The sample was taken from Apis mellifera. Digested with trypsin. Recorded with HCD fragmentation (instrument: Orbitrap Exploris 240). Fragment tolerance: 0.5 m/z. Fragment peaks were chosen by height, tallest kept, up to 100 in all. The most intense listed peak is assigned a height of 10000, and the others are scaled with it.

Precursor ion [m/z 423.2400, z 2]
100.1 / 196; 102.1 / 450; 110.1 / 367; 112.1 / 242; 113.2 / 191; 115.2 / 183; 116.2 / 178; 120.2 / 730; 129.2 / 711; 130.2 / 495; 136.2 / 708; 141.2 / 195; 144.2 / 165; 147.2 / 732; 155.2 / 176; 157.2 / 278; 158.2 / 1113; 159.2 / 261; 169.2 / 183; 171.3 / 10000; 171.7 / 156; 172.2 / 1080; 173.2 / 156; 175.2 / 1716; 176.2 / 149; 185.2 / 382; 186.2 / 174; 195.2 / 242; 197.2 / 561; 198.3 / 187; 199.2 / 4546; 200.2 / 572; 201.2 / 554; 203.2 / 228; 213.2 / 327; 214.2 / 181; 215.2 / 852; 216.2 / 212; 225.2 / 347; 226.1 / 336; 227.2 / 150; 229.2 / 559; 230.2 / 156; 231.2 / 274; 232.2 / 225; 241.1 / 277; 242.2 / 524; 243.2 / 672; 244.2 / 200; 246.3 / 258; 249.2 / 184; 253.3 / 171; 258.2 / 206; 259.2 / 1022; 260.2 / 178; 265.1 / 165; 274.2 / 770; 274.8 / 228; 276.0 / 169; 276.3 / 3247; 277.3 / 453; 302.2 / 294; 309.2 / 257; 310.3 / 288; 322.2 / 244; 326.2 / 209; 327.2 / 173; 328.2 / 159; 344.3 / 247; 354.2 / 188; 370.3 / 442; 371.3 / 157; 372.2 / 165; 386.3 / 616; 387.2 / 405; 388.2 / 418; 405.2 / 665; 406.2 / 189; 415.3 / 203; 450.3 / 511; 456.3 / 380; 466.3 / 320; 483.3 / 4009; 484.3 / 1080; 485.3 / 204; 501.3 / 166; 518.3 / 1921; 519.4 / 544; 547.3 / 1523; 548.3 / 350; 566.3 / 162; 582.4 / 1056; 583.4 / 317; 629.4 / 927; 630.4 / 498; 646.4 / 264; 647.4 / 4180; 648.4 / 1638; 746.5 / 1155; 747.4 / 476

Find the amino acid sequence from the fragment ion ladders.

For the precursor at m/z 423.2400 in charge state 2+, the neutral mass is 844.465 Da.

y series read C-terminus first; origin at water plus a proton (19.018):
y1 175.2: +156.2 = R
y2 276.3: +101.1 = T
y3 405.2: +128.9 = E
y4 518.3: +113.1 = L/I
y5 647.4: +129.1 = E
y6 746.5: +99.1 = V
Final y -> MH+: 99.0 = V

Record: peptide VVELETR, matched; mass 844.465 Da, calculated. Caveat: nothing in these steps tells L from I.

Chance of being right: 0.99
Fragment matches:
ion	m/z
a2	171.3
b2	199.2
y5	647.4
y2	276.3
y4	518.3
y1	175.2
y5 iso1	648.4
y6	746.5
y1-NH3	158.2
y2-NH3	259.2
y5-H2O	629.4
y3	405.2
y4 iso1	519.4
y6 iso1	747.4
b3-H2O	310.3
y1-H2O	157.2
y2-H2O	258.2
y3 iso1	406.2